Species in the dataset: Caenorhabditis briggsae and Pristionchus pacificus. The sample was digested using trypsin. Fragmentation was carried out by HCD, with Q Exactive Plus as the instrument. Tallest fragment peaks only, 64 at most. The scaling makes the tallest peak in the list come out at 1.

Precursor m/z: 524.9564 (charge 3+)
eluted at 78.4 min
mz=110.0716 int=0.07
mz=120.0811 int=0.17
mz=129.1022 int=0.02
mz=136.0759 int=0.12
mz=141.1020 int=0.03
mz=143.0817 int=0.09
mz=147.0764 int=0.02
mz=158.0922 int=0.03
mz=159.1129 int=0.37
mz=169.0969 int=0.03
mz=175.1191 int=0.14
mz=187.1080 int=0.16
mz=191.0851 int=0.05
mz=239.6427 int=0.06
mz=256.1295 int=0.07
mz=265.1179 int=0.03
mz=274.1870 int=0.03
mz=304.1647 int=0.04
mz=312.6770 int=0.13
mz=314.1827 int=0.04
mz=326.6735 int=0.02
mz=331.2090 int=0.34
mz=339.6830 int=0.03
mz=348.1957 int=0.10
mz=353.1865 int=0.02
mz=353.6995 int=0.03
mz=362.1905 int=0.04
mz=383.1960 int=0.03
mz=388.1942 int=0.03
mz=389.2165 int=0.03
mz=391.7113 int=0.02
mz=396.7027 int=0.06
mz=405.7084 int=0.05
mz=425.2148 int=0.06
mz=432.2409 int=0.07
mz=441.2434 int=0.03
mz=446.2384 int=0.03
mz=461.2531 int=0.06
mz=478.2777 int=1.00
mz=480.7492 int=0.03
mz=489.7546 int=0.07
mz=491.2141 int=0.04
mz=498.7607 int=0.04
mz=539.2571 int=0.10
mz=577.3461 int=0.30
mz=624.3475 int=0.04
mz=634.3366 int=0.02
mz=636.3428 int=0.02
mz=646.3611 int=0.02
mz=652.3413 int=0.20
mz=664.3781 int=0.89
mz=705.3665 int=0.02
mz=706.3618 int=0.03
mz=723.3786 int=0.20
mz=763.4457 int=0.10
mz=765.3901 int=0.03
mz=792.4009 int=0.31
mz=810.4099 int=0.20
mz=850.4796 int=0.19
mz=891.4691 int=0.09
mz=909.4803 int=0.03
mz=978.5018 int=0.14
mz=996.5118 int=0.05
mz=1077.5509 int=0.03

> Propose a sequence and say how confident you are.
SSLHNLASVSVFGVR
Conf.: firm, 99%

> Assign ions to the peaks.
y_1 175.1191, y_2 274.1870, y_3 331.2090, y_4 478.2777, y_4 2+ 239.6427, y_5 577.3461, y_6 664.3781, y_7 763.4457, y_8 850.4796, b_4 425.2148, b_5 539.2571, b_6 652.3413, b_6 2+ 326.6735, b_7 723.3786, b_7 2+ 362.1905, b_8 810.4099, b_8 2+ 405.7084, b_9 909.4803, b_10 996.5118, b_10 2+ 498.7607, y_1-NH3 158.0922, y_3-NH3 314.1827, y_6-H2O 646.3611, b_6-H2O 634.3366, b_7-H2O 705.3665, b_7-H2O 2+ 353.1865, b_8-H2O 792.4009, b_8-H2O 2+ 396.7027, b_9-H2O 891.4691, b_9-H2O 2+ 446.2384, b_10-H2O 978.5018, b_10-H2O 2+ 489.7546, a_2 147.0764, a_6 624.3475, internal SV-CO 159.1129, internal SV-H2O 169.0969, internal SV 187.1080, internal VFG 304.1647, H immonium 110.0716, F immonium 120.0811

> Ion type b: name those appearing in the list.
b4, b5, b6, b7, b8, b9 and b10.

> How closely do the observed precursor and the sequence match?
The expected m/z is 524.9546, making the error +3.4 ppm.

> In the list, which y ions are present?
y1, y2, y3, y4, y5, y6, y7 and y8.

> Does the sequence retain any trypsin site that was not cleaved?
No site was missed.